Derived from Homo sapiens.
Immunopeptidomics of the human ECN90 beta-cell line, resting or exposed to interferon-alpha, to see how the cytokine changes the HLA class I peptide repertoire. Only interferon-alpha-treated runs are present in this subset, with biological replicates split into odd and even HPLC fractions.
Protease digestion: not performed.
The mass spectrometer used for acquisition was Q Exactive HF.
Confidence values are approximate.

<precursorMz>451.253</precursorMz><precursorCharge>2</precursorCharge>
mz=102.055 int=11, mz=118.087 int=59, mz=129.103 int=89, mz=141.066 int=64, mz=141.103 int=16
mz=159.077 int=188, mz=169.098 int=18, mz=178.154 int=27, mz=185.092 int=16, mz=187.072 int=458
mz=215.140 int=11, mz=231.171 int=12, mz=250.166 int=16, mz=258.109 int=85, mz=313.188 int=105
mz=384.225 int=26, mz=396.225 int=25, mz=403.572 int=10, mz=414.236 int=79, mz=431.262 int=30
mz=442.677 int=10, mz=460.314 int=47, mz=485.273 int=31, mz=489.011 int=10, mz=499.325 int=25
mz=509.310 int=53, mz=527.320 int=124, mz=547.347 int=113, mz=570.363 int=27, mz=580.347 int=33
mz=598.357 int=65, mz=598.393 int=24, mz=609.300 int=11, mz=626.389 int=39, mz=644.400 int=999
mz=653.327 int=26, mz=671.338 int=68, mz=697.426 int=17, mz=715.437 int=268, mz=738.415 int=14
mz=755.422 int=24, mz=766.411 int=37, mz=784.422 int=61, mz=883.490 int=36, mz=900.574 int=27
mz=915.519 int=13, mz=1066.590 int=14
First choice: GEAPSKTLV
Est. probability: 99%
Modified residues: none; Calculated mass: 900.4916 Da; Backbone bonds with an ion: 6 of 8; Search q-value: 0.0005; From protein: PRELI domain-containing protein 1, mitochondrial (PRELID1, Q9Y255); Taxon: Homo sapiens; Neutral mass: 900.491 Da
Labelled peaks:
mz,ion
644.400,y6
187.072,b2
715.437,y7
159.077,a2
527.320,internal PSKTL
547.347,y5
313.188,internal PSK
258.109,b3
414.236,internal PSKT
671.338,b7
784.422,b8
118.087,y1
460.314,y4
626.389,y6-H2O
766.411,b8-H2O
384.225,internal APSK
653.327,b7-H2O
169.098,internal AP
697.426,y7-H2O
185.092,internal PS
141.103,internal AP-CO
231.171,y2
102.055,imm(E)
215.140,internal TL